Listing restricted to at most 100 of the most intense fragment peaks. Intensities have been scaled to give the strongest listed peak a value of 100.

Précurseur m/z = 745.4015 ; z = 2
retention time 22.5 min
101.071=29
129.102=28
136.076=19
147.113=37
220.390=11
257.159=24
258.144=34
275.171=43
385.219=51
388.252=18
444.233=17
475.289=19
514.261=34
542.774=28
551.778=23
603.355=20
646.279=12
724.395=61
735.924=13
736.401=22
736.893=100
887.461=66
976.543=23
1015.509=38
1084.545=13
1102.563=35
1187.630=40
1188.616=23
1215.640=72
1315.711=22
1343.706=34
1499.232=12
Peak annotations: 147.113 = y1, 275.171 = y2, 388.252 = y3, 475.289 = y4, 603.355 = y5, 976.543 = y8, 385.219 = b3, 514.261 = b4, 724.395 = b6, 887.461 = b7, 444.233 = b7²⁺, 1015.509 = b8, 1102.563 = b9, 551.778 = b9²⁺, 1215.640 = b10, 1343.706 = b11, 129.102 = y1-H2O, 257.159 = y2-H2O, 258.144 = y2-NH3, 1315.711 = y11-H2O, 1084.545 = b9-H2O, 542.774 = b9-H2O²⁺, 736.401 = p-H2O²⁺, 736.893 = p-NH3²⁺, 101.071 = Q immonium, 136.076 = Y immonium
Sequences that fit:
- RIDEPLYQSLQK 99%
Modified residues: none | Theoretical neutral mass: 1488.7936 Da | Precursor mass error: -3.5 ppm | Share of listed intensity explained: 89% | Bond coverage: 8 of 11 | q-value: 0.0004 | From protein: Uncharacterized protein (CPZ25_000150, A0A4P9CD32) | Protein positions: 38-49 | Organism: Eubacterium maltosivorans | Order not fixed by the main ion series: R1-D3, P5-L6

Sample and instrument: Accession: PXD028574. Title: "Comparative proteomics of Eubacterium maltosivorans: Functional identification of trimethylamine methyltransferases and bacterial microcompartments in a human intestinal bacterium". The sample was obtained from Eubacterium maltosivorans. Sample details: material: cells; medium: basal medium with 2.5 g/L peptone and 2.5 g/L yeast extract; time: late exponential phase. Proteins were digested with trypsin. How were the spectra acquired? On Orbitrap Exploris 480, using HCD.